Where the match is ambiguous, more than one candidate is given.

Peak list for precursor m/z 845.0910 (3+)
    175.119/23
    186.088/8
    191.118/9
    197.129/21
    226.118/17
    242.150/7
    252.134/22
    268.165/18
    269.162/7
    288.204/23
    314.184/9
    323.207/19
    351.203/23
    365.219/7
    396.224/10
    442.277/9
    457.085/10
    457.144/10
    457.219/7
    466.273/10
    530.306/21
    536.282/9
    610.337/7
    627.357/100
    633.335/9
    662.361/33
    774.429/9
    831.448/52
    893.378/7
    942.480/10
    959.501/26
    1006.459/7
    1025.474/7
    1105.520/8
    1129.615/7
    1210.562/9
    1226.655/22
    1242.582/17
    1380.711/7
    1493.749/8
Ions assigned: y1 = 175.119, b2 = 186.088, internal PV = 197.129, internal QP = 226.118, internal LQ = 242.150, internal PGP = 252.134, internal PGL = 268.165, y6(2+) = 314.184, internal PGPV = 351.203, internal PPGL = 365.219, internal PGLQ = 396.224, y5 = 530.306, b6 = 536.282, y6-NH3 = 610.337, y6 = 627.357, y13(2+) = 662.361, y7 = 774.429, y8 = 831.448, y9-NH3 = 942.480, y9 = 959.501, y11 = 1129.615, b13 = 1210.562, y12 = 1226.655
Candidate: GQPGPVGPQGYN[+0.9840]GPPGLQGFPGLQGR [favoured, 80%]; GQPGPVGPQ[+0.9840]GYNGPPGLQGFPGLQGR [outside chance, 10%]
Same sequence; the site is what is uncertain.
Organism: Homo sapiens

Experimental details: Biological source: Homo sapiens. Experimental condition: health: Merkel cell carcinoma; material: extracellular vesicles (exosomes) from cell culture; strain: MCC26. The protease used was trypsin. Tandem mass spectra were obtained by HCD.